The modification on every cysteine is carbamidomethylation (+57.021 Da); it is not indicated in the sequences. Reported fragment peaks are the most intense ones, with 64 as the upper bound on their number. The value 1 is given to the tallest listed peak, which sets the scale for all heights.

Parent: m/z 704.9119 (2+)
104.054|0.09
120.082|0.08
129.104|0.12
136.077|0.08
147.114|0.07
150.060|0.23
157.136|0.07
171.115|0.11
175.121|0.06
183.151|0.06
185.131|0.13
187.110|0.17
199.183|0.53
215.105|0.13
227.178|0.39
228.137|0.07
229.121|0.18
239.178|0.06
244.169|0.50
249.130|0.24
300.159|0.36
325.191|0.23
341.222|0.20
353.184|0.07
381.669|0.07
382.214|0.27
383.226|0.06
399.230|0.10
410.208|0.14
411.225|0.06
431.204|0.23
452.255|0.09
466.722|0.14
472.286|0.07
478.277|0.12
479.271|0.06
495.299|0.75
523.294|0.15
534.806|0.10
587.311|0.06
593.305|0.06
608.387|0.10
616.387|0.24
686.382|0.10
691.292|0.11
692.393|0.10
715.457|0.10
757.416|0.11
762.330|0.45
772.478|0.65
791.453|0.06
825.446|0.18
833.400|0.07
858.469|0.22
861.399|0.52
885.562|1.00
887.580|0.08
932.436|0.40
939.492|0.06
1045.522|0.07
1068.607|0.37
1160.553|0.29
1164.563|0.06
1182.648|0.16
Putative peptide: LINPLTAVDLDPK
Confidence in the match: probable, 90%
Monoisotopic mass: 1407.7973 Da | Precursor mass error: +8.5 ppm | Explained intensity: 27% | Bonds covered: 9 of 12 | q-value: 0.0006 | Source protein: MDR family MFS transporter (RAK27_15305, A0AAW9K8A8) | Position in protein: 439-451 | Taxon: Carnobacterium maltaromaticum | Observed mass: 1407.809 Da | Stretches of unproven order: P4-L5, L10-D11
Assigned peaks: y1 (147.114), y2 (244.169), y4 (472.286), y5 (587.311), y6 (686.382), y7 (757.416), y8 (858.469), y10 (1068.607), y10^2+ (534.806), y11 (1182.648), b2 (227.178), b3 (341.222), y1-H2O (129.104), a2 (199.183), INP internal (325.191), AVDL internal (399.230)
Probable co-eluting peptide: AHGFDYAVALDVM (2+), giving y1 (150.060), y2 (249.130), b6 (691.292), b7 (762.330), b8 (861.399), b9 (932.436), b10 (1045.522), b11 (1160.553)

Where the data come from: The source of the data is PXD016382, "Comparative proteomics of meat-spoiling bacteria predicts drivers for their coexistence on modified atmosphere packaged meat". Recorded for this sample: material: bacterial cells; medium: meat simulation medium; time: exponential growth phase. Digestion protease: trypsin. Instrument: Q Exactive HF-X, HCD.